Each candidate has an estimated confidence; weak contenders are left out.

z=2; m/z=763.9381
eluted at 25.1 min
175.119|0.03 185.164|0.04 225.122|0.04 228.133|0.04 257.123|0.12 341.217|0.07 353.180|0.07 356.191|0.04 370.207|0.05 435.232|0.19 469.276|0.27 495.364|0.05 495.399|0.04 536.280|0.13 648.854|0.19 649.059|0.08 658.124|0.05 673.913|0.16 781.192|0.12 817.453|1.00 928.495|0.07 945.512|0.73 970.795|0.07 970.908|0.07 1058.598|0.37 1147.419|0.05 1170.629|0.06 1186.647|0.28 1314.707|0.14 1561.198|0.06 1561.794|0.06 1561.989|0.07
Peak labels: 817.453 = y7, 945.512 = y8, 1058.598 = y9, 1186.647 = y10, 469.276 = b4, 435.232 = y3, 648.854 = y11-H2O^2+, 1314.707 = y11, 536.280 = y4, 257.123 = int. QQ, 341.217 = b3, 370.207 = int. QQI, 185.164 = a2, 356.191 = int. VQQ, 228.133 = int. VQ, 175.119 = y1
Candidate sequences:
  IVQQIQPALTPYR - almost certain
Formula: C70H115N19O19
Intensity explained: 77%
Residues the ladder does not order: I1-V2, P7-L9, P11-Y12

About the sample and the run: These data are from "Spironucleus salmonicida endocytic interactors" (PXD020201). Taxonomy: Spironucleus salmonicida. The sample: extract: native anti-HA co-immunoprecipitation eluate. The proteins were cleaved with trypsin. Tandem mass spectra were obtained on Orbitrap Fusion Lumos.